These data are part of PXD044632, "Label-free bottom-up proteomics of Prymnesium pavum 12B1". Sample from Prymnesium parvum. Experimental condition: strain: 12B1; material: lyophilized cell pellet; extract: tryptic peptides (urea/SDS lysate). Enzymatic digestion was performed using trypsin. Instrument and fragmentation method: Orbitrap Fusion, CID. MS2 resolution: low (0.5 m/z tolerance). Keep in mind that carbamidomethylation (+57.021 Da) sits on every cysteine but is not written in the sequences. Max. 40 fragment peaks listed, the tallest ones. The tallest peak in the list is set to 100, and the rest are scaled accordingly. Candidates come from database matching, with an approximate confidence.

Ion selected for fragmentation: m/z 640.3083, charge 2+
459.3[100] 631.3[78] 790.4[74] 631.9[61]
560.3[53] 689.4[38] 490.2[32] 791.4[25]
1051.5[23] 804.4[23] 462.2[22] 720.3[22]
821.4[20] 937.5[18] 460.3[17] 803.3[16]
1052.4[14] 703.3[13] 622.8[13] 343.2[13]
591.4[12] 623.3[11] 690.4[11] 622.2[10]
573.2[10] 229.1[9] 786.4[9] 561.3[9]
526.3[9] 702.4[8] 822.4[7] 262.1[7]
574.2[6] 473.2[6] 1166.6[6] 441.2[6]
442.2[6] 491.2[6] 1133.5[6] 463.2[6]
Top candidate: IDNFTETPTNK
Match probability: 0.99
Elemental formula: C55H86N14O21
Monoisotopic mass: 1278.6092 Da
Error: -5.6 ppm
Protein's organism: Prymnesium parvum
Neutral mass: 1278.602 Da
Residues whose order the peaks leave open: P8-N10
Matched peaks: 229.1 [b2], 343.2 [b3], 441.2 [y4-H2O], 459.3 [y4], 460.3 [y4 M+1], 462.2 [a4], 473.2 [b4-NH3], 490.2 [b4], 491.2 [b4 M+1], 526.3 [y9^2], 560.3 [y5], 561.3 [y5 M+1], 573.2 [b5-H2O], 591.4 [b5], 631.3 [prec-H2O^2], 689.4 [y6], 690.4 [y6 M+1], 702.4 [b6-H2O], 703.3 [b6-NH3], 720.3 [b6], 790.4 [y7], 791.4 [y7 M+1], 803.3 [b7-H2O], 804.4 [b7-NH3], 821.4 [b7], 822.4 [b7 M+1], 937.5 [y8], 1051.5 [y9], 1052.4 [y9 M+1], 1133.5 [b10], 1166.6 [y10]